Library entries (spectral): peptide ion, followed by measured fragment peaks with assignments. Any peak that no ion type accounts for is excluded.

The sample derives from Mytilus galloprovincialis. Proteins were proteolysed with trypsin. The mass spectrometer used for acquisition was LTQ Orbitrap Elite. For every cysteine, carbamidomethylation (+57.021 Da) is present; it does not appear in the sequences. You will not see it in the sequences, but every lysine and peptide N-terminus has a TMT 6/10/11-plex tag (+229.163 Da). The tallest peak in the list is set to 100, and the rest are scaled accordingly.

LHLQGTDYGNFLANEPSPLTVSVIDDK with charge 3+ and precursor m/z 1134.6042
110.071	4	imm(H)
120.080	24	imm(F)
136.076	16	imm(Y)
157.097	7	int. PS-28
167.081	5	int. PS-18
183.149	25	int. PL-28
185.092	13	int. PS
211.144	20	int. PL
226.082	6	int. NE-18
230.170	68	tag ion
244.093	7	int. NE
264.134	7	int. PSP-18
282.144	4	int. PSP
294.181	29	int. PLT-18
312.192	25	int. PLT
315.130	5	int. ANE
315.260	13	a1
319.140	5	int. GNF
343.254	28	b1
361.229	4	b4(2+)
376.276	54	y1
389.740	5	b5(2+)
395.228	6	int. PSPL
402.160	4	int. QGTD
452.317	9	a2
480.312	65	b2
491.302	52	y2
565.400	11	a3
579.309	5	b8(2+)
593.397	55	b3
606.330	32	y3
607.822	15	b9(2+)
693.459	10	a4
719.413	53	y4
721.457	52	b4
778.474	21	b5
818.484	18	y5
851.531	5	a6
879.524	11	b6
905.514	68	y6
994.549	100	b7
1004.579	20	y7
1105.624	31	y8
1157.609	6	b8
1214.626	10	b9
1300.674	9	a10
1315.754	21	y10
1328.677	65	b10
1447.747	16	b25-17(2+)
1475.735	38	b11
1499.832	23	y12
1588.810	6	b12
1773.890	6	b14
Posterior probability: 0.99